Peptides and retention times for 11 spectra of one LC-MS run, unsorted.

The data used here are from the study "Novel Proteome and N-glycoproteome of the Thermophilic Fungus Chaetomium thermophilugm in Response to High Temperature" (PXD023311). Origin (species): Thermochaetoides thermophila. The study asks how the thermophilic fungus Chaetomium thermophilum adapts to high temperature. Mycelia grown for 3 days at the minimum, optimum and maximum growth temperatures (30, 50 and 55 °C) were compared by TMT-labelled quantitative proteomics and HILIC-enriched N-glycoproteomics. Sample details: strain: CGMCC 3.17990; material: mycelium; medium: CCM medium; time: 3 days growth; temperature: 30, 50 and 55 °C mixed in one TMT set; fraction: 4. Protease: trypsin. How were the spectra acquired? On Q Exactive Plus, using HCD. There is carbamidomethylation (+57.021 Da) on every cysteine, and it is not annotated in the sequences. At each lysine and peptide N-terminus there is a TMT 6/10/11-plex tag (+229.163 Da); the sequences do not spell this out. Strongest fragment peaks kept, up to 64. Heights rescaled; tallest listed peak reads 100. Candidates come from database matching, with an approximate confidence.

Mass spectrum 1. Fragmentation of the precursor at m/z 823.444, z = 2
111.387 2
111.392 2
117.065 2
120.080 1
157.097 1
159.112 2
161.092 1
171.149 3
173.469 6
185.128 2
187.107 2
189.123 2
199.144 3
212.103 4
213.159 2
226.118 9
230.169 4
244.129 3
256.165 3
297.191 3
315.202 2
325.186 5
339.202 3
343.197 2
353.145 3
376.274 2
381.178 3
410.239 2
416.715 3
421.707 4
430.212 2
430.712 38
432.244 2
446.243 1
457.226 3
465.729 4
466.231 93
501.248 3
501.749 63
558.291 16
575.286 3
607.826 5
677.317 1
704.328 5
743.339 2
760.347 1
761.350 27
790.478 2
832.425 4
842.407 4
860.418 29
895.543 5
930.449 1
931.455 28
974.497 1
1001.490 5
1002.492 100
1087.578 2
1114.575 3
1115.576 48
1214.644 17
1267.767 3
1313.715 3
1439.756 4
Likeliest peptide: SEEEGVAALVVGSVA (confidence 0.99)
Explained peaks:
* 1002.492 = b8
* 1115.576 = b9
* 860.418 = b6
* 931.455 = b7
* 761.350 = b5
* 1214.644 = b10
* 226.118 = int. VGS-H2O
* 704.328 = b4
* 842.407 = b6-H2O
* 1439.756 = b13-H2O
* 832.425 = a6
* 230.169 = tag ion
* 199.144 = int. VV
* 244.129 = int. VGS
* 256.165 = int. AAL
* 171.149 = int. VV-CO
* 575.286 = b3
* 1313.715 = b11
* 743.339 = b5-H2O
* 189.123 = y2
* 213.159 = int. LV
* 159.112 = int. SV-CO
* 187.107 = int. SV
* 343.197 = int. VVGS
* 1087.578 = a9
* 185.128 = int. AL
* 432.244 = y5
* 974.497 = a8
* 446.243 = b2
* 157.097 = int. GV
tR = 33.2 min

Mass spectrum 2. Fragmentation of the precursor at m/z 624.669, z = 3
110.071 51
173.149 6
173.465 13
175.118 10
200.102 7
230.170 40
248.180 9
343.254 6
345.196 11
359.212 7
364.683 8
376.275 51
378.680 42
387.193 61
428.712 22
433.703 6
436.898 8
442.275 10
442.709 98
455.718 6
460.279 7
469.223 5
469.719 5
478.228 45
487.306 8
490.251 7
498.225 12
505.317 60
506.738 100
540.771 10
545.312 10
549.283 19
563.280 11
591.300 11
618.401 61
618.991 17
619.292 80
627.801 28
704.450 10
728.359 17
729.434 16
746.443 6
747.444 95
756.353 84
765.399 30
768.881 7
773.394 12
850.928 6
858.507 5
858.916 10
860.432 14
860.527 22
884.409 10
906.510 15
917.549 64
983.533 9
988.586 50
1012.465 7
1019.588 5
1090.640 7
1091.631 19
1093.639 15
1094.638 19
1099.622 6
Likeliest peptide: EMEHQAGIEIEK (confidence 0.99)
Explained peaks:
* 506.738 = b7^2+
* 442.709 = b5^2+
* 747.444 = y4
* 756.353 = b4
* 619.292 = b3
* 917.549 = y6
* 618.401 = y3
* 505.317 = y2
* 376.275 = y1
* 110.071 = immonium H
* 988.586 = y7
* 478.228 = b6^2+
* 378.680 = b4^2+
* 230.170 = tag ion
* 627.801 = b9^2+
* 860.527 = y5
* 728.359 = a4
* 618.991 = prec-NH3^3+
* 729.434 = y4-H2O
* 498.225 = b7-NH3^2+
* 563.280 = b8^2+
* 591.300 = a3
* 884.409 = b5
* 487.306 = y2-H2O
* 1012.465 = b7
* 200.102 = int. QA
* 490.251 = b2
* 359.212 = b1
* 433.703 = b5-H2O^2+
* 1099.622 = y8-NH3
* 469.719 = b6-NH3^2+
* 469.223 = b6-H2O^2+
tR = 16.0 min

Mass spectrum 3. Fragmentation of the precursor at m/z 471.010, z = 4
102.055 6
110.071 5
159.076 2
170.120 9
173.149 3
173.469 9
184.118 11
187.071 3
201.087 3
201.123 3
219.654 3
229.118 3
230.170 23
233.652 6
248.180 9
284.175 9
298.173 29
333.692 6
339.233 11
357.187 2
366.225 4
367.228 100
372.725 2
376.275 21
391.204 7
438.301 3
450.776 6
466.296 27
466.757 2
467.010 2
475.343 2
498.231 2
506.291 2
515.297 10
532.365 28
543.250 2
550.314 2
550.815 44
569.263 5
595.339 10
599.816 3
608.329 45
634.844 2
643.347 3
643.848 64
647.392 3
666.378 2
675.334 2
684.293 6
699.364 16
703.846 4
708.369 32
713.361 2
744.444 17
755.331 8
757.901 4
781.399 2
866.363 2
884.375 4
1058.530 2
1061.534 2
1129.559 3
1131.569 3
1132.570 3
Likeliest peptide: HVEADAERPDGVK (confidence 0.99)
Explained peaks:
* 367.228 = b1
* 643.848 = y10^2+
* 608.329 = y9^2+
* 550.815 = y8^2+
* 708.369 = y11^2+
* 298.173 = b3^2+
* 532.365 = y3
* 466.296 = b2
* 230.170 = tag ion
* 376.275 = y1
* 744.444 = y5
* 699.364 = y11-H2O^2+
* 184.118 = b1^2+
* 339.233 = a1
* 515.297 = y7^2+
* 595.339 = b3
* 391.204 = b5^2+
* 333.692 = b4^2+
* 233.652 = b2^2+
* 450.776 = y6^2+
* 102.055 = immonium E
* 110.071 = immonium H
* 703.846 = b11^2+
* 757.901 = y12^2+
* 201.123 = int. VE-CO
* 647.392 = y4
* 229.118 = int. VE
* 201.087 = int. EA
* 187.071 = int. AD
* 438.301 = a2
* 599.816 = y9-NH3^2+
* 506.291 = y7-H2O^2+
* 372.725 = y5^2+
* 466.757 = prec-NH3^4+
* 675.334 = b10^2+
* 475.343 = y2
* 467.010 = prec-NH3^4+ M+1
* 666.378 = b4
* 781.399 = b5
* 634.844 = y10-H2O^2+
* 159.076 = int. AD-CO
* 357.187 = int. AER
* 498.231 = int. ERPD
tR = 9.1 min

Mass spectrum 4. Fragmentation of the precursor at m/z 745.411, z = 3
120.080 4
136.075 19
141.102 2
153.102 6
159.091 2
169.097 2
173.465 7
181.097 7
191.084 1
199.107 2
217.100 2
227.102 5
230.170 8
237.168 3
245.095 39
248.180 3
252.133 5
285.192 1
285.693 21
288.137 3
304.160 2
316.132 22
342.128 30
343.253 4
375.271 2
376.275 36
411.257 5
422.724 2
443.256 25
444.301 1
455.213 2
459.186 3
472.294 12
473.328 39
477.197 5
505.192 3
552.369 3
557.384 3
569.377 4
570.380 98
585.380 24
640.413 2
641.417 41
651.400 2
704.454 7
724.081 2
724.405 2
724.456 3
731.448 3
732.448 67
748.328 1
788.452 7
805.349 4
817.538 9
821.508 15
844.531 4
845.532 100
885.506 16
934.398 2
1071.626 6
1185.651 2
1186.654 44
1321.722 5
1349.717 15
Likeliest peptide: LELFLPEDYPM(ox)APPK (confidence 0.99)
Explained peaks:
* 845.532 = b5
* 570.380 = y3
* 732.448 = b4
* 1186.654 = b8
* 641.417 = y4
* 473.328 = y2
* 245.095 = int. PM(ox)
* 376.275 = y1
* 342.128 = int. PED
* 443.256 = y6^2+
* 585.380 = b3
* 316.132 = int. PM(ox)A
* 285.693 = y3^2+
* 136.075 = immonium Y
* 885.506 = y6
* 821.508 = y6-CH4SO
* 1349.717 = b9
* 472.294 = b2
* 817.538 = a5
* 230.170 = tag ion
* 788.452 = y5
* 704.454 = a4
* 1071.626 = b7
* 411.257 = y6-CH4SO^2+
* 227.102 = int. PE
* 1321.722 = a9
* 120.080 = immonium F
* 343.253 = b1
* 552.369 = y3-H2O
* 724.456 = y5-CH4SO
* 237.168 = y2^2+
* 505.192 = int. PEDY
* 557.384 = a3
* 724.081 = prec-CH4SO^3+
* 455.213 = int. LPED
* 217.100 = int. PM(ox)-CO
* 199.107 = int. PE-CO
* 141.102 = int. AP-CO
* 169.097 = int. AP
* 444.301 = a2
tR = 33.3 min

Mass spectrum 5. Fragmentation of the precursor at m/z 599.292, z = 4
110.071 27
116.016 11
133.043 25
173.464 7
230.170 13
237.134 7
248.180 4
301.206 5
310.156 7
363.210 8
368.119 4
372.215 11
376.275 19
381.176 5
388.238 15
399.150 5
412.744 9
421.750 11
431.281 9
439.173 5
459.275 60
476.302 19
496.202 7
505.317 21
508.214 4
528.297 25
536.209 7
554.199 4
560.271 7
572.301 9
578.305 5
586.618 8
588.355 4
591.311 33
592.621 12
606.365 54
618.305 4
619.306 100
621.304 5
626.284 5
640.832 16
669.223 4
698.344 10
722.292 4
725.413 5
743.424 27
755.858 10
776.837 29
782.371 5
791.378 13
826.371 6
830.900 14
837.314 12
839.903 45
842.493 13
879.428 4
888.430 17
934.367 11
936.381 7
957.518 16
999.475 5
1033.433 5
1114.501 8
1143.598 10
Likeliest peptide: ASACPPADDHWDVHTEK (confidence 0.99)
Explained peaks:
* 619.306 = b4
* 459.275 = b3
* 606.365 = y3
* 839.903 = y12^2+
* 591.311 = a4
* 776.837 = b12^2+
* 743.424 = y4
* 110.071 = immonium H
* 133.043 = immonium C(cam)
* 505.317 = y2
* 376.275 = y1
* 888.430 = y13^2+
* 640.832 = y8^2+
* 957.518 = y6
* 388.238 = b2
* 830.900 = y12-H2O^2+
* 230.170 = tag ion
* 842.493 = y5
* 791.378 = y11^2+
* 592.621 = y13^3+
* 372.215 = y4^2+
* 421.750 = y5^2+
* 755.858 = y10^2+
* 698.344 = y9^2+
* 1143.598 = y7
* 572.301 = y7^2+
* 431.281 = a3
* 412.744 = y5-H2O^2+
* 1114.501 = b9
* 363.210 = y4-H2O^2+
* 496.202 = int. PPADD
* 237.134 = int. VH
* 560.271 = y12^3+
* 536.209 = int. PADDH
* 826.371 = b13^2+
* 381.176 = int. PPAD
* 301.206 = b1
* 999.475 = b8
* 782.371 = y11-H2O^2+
* 626.284 = b10^2+
* 725.413 = y4-H2O
* 399.150 = int. PADD
* 439.173 = int. DHW
* 554.199 = int. DDHW
* 368.119 = int. DDH
* 588.355 = y3-H2O
* 879.428 = y13-H2O^2+
* 722.292 = int. PADDHW
tR = 13.7 min

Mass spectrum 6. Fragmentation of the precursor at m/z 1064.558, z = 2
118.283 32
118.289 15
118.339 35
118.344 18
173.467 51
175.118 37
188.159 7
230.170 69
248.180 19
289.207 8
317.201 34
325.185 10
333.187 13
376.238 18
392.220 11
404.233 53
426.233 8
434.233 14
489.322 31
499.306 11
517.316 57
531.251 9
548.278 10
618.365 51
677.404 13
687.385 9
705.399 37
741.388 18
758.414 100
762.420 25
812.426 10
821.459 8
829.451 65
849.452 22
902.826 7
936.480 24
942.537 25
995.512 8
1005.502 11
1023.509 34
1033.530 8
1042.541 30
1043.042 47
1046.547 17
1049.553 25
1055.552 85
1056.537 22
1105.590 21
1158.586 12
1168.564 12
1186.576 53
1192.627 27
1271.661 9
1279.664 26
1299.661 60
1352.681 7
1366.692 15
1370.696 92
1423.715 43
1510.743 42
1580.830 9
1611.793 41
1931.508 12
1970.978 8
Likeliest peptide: SSLTSGSSSYIAPINTSAR (confidence 0.99)
Explained peaks:
* 758.414 = y7
* 1370.696 = b12
* 1055.552 = prec-H2O^2+
* 230.170 = tag ion
* 829.451 = y8
* 1299.661 = b11
* 517.316 = b3
* 404.233 = b2
* 1186.576 = b10
* 618.365 = b4
* 1423.715 = y14
* 1510.743 = y15
* 1611.793 = y16
* 705.399 = b5
* 175.118 = y1
* 317.201 = b1
* 1023.509 = b9
* 489.322 = a3
* 1192.627 = y11
* 1279.664 = y12
* 762.420 = b6
* 942.537 = y9
* 936.480 = b8
* 849.452 = b7
* 1105.590 = y10
* 741.388 = y7-NH3
* 376.238 = a2
* 1366.692 = y13
* 434.233 = y4
* 677.404 = a5
* 333.187 = y3
* 1168.564 = b10-H2O
* 1158.586 = a10
* 499.306 = b3-H2O
* 1005.502 = b9-H2O
* 548.278 = y5
* 325.185 = int. PIN
* 812.426 = y8-NH3
* 1271.661 = a11
* 687.385 = b5-H2O
* 1580.830 = b14
* 531.251 = y5-NH3
* 821.459 = a7
* 426.233 = int. PINT
* 995.512 = a9
* 289.207 = a1
* 1352.681 = b12-H2O
tR = 19.6 min

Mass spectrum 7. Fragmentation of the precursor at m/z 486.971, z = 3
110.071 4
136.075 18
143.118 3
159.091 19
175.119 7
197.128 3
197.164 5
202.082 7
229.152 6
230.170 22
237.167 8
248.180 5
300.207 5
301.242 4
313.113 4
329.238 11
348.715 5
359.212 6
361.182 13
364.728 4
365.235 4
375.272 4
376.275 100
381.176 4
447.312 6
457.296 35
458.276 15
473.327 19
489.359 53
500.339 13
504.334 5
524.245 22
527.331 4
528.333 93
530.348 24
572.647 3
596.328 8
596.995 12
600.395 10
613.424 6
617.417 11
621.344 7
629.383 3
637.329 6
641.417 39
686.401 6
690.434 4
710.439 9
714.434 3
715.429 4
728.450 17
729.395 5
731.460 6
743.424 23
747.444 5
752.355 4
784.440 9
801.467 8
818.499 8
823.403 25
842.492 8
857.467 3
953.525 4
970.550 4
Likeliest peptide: VQAISNQLK (confidence 0.99)
Explained peaks:
* 376.275 = y1
* 528.333 = b3
* 489.359 = y2
* 641.417 = b4
* 457.296 = b2
* 230.170 = tag ion
* 728.450 = b5
* 500.339 = a3
* 617.417 = y3
* 329.238 = b1
* 600.395 = y3-NH3
* 710.439 = b5-H2O
* 818.499 = y5
* 801.467 = y5-NH3
* 842.492 = b6
* 202.082 = int. SN
* 613.424 = a4
* 731.460 = y4
* 970.550 = b7
* 301.242 = a1
* 953.525 = b7-NH3
* 714.434 = y4-NH3
Another precursor seems to contribute: EVYSDLYGER, charge 3, m/z 487.25; its peaks: y1 175.119, y3 361.182, y4 524.245, b3 621.344, y5 637.329, y6 752.355, b5 823.403
tR = 19.4 min

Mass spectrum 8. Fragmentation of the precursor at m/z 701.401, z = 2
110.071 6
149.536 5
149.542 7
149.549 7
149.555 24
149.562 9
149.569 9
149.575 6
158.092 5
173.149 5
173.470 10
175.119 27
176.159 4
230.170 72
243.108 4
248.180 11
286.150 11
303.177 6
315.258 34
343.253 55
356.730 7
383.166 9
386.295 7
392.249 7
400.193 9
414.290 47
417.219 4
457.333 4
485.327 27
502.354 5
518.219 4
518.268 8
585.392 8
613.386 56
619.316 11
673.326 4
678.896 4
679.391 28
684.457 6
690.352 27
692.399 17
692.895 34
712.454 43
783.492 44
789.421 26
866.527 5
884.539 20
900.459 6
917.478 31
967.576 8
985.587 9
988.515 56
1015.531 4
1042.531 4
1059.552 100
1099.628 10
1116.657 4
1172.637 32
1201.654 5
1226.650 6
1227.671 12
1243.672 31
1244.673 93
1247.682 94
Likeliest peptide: LAAQVATTNQR (confidence 0.99)
Explained peaks:
* 1059.552 = y10
* 230.170 = tag ion
* 988.515 = y9
* 613.386 = b4
* 343.253 = b1
* 414.290 = b2
* 783.492 = b6
* 712.454 = b5
* 692.895 = prec-NH3^2+
* 315.258 = a1
* 917.478 = y8
* 175.119 = y1
* 690.352 = y6
* 485.327 = b3
* 789.421 = y7
* 884.539 = b7
* 692.399 = prec-H2O^2+
* 286.150 = y2-NH3
* 619.316 = y5
* 1099.628 = b9
* 985.587 = b8
* 400.193 = y3-NH3
* 585.392 = a4
* 967.576 = b8-H2O
* 518.268 = y4
* 386.295 = a2
* 684.457 = a5
* 900.459 = y8-NH3
* 303.177 = y2
* 158.092 = y1-NH3
* 866.527 = b7-H2O
* 243.108 = int. NQ
* 1042.531 = y10-NH3
* 417.219 = y3
* 673.326 = y6-NH3
* 457.333 = a3
tR = 12.7 min

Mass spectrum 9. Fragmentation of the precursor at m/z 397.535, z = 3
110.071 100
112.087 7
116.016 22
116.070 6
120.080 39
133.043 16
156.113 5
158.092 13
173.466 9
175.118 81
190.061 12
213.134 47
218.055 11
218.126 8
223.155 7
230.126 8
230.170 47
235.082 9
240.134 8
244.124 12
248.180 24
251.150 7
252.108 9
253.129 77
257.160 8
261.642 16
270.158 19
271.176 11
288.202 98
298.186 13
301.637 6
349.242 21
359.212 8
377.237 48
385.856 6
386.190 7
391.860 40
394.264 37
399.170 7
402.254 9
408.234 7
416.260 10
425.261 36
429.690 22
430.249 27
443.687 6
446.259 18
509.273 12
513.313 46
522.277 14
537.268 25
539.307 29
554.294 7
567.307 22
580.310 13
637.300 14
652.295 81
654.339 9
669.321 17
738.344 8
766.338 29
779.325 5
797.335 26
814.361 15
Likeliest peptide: FCDNHLR (confidence 0.99)
Explained peaks:
* 110.071 = immonium H
* 288.202 = y2
* 175.118 = y1
* 652.295 = b3
* 377.237 = b1
* 213.134 = y3^2+
* 230.170 = tag ion
* 391.860 = prec-NH3^3+
* 120.080 = immonium F
* 425.261 = y3
* 766.338 = b4
* 539.307 = y4
* 797.335 = y6-NH3
* 537.268 = b2
* 349.242 = a1
* 270.158 = y4^2+
* 261.642 = y4-NH3^2+
* 133.043 = immonium C(cam)
* 814.361 = y6
* 637.300 = y5-NH3
* 522.277 = y4-NH3
* 158.092 = y1-NH3
* 509.273 = a2
* 271.176 = y2-NH3
* 252.108 = int. NH
* 738.344 = a4
* 399.170 = y6-NH3^2+
* 251.150 = int. HL
* 223.155 = int. HL-CO
* 408.234 = y3-NH3
* 112.087 = immonium R-NH3
* 443.687 = b5-NH3^2+
tR = 11.4 min

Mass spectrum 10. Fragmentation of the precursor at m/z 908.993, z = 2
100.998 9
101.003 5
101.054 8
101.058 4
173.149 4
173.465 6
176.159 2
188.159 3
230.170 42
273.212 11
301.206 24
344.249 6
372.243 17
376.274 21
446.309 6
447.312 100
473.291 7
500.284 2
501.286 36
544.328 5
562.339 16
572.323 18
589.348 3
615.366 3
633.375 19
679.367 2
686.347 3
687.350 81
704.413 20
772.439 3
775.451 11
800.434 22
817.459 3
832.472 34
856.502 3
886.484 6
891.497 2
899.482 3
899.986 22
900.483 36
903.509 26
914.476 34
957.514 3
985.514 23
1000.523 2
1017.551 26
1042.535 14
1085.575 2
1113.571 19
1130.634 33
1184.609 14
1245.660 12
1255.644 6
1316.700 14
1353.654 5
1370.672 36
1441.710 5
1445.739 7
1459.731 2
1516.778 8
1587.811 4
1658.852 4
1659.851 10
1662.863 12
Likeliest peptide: AAEADLNAGAAADAK (confidence 0.99)
Explained peaks:
* 447.312 = y2
* 687.350 = b5
* 230.170 = tag ion
* 900.483 = prec-NH3^2+
* 501.286 = b3
* 1370.672 = b13
* 832.472 = y7
* 914.476 = b7
* 1130.634 = y10
* 903.509 = y8
* 1017.551 = y9
* 301.206 = b1
* 985.514 = b8
* 800.434 = b6
* 899.986 = prec-H2O^2+
* 376.274 = y1
* 704.413 = y5
* 1113.571 = b10
* 633.375 = y4
* 572.323 = b4
* 372.243 = b2
* 562.339 = y3
* 1184.609 = b11
* 1316.700 = y12
* 1042.535 = b9
* 1245.660 = y11
* 273.212 = a1
* 775.451 = y6
* 1516.778 = y14
* 473.291 = a3
* 1445.739 = y13
* 886.484 = y8-NH3
* 1255.644 = b12
* 344.249 = a2
* 1353.654 = b13-NH3
* 544.328 = y3-H2O
* 1441.710 = b14
* 615.366 = y4-H2O
* 957.514 = a8
* 772.439 = a6
* 1000.523 = y9-NH3
* 1085.575 = a10
tR = 15.4 min

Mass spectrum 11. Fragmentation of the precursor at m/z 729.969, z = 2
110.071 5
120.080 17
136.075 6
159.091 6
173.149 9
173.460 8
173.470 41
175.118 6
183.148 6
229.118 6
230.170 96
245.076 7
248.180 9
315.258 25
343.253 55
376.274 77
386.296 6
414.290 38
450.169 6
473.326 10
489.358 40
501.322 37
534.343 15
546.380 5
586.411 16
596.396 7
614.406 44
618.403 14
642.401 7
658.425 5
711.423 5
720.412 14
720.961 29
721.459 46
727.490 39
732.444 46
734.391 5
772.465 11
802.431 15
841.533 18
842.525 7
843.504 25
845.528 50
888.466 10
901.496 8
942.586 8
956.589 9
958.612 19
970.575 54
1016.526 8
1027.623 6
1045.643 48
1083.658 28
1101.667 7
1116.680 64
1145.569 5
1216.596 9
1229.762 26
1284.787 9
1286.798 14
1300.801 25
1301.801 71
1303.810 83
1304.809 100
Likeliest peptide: LASLLNELK (confidence 0.99)
Explained peaks:
* 230.170 = tag ion
* 376.274 = y1
* 1116.680 = y8
* 343.253 = b1
* 970.575 = b7
* 845.528 = y5
* 1045.643 = y7
* 721.459 = prec-NH3^2+
* 732.444 = y4
* 614.406 = b4
* 489.358 = y2
* 727.490 = b5
* 414.290 = b2
* 501.322 = b3
* 720.961 = prec-H2O^2+
* 1083.658 = b8
* 315.258 = a1
* 958.612 = y6
* 841.533 = b6
* 586.411 = a4
* 618.403 = y3
* 473.326 = a3
* 942.586 = a7
* 596.396 = b4-H2O
* 386.296 = a2
* 1027.623 = y7-H2O
tR = 33.8 min